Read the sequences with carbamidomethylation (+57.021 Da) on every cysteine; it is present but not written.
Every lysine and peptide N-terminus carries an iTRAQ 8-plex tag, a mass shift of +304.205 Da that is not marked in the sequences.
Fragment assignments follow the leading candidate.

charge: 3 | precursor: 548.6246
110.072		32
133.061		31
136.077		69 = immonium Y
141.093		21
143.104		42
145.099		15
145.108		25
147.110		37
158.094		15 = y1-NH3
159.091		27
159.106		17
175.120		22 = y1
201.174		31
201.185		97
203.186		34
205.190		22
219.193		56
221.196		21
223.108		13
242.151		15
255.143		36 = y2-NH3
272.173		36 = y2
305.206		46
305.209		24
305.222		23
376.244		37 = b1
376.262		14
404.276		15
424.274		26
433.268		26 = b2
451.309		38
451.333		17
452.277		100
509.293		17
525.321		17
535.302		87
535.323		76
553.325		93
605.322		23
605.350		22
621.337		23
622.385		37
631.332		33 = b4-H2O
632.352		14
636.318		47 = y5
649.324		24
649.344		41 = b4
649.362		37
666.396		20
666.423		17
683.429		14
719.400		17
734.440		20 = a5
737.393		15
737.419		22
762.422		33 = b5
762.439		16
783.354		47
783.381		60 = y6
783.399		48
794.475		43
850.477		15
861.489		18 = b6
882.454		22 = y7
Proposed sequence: AGDTLVFSYNPR
Reliability: near certain, 99%
Elemental formula: C67[13C]7H114N19[15N]O22; Monoisotopic mass: 1642.8622 Da; Mass error: -6.2 ppm; Bond coverage: 8 of 11; Neutral mass: 1642.852 Da

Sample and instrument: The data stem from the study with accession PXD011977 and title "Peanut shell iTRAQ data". Sampled organism(s): Arachis hypogaea. Conditions of this sample: run type: fraction series; material: shell; extract: high-pH reversed-phase peptide fraction; itraq channels: mixed treatment conditions. The enzyme used for digestion was trypsin. Acquisition was done on TripleTOF 5600.